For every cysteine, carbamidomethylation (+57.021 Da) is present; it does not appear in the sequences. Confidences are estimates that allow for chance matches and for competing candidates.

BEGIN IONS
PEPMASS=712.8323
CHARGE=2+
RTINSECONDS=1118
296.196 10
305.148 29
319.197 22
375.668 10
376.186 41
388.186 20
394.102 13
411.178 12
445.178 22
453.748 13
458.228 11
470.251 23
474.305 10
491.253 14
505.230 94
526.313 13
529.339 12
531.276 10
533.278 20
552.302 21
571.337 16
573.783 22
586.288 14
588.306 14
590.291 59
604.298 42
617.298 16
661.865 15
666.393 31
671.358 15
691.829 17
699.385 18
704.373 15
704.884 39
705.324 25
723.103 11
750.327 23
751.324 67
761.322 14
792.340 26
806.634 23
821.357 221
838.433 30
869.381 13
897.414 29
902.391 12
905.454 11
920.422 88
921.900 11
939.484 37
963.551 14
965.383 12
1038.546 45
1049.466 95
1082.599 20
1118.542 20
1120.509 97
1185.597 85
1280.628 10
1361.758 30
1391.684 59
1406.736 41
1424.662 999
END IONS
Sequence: [Formyl]-YLAEVACGDDRK - high
Modified residues: formylation on the N-terminus
Monoisotopic mass: 1423.6402 Da
Precursor error: +6.9 ppm
Bond coverage: 8 of 11
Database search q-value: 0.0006
Protein match: 14-3-3 protein theta (Ywhaq, P68254)
Position in protein: 128-139
Measured neutral mass: 1423.650 Da
Order not fixed by the main ion series: D9-K12
Peak identities:
305.148 → b2
375.668 → y6^2
376.186 → b3
411.178 → y7^2
505.230 → b4
533.278 → y4
586.288 → b5-H2O
590.291 → y5
604.298 → b5
617.298 → y11^2
750.327 → y6
821.357 → y7
920.422 → y8
1049.466 → y9
1120.509 → y10

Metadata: Biological source: Mus musculus. Sample conditions: extract: BONCAT-labelled protein enrichment (DBCO beads). Proteolysis: trypsin. The peptides were measured on timsTOF Pro.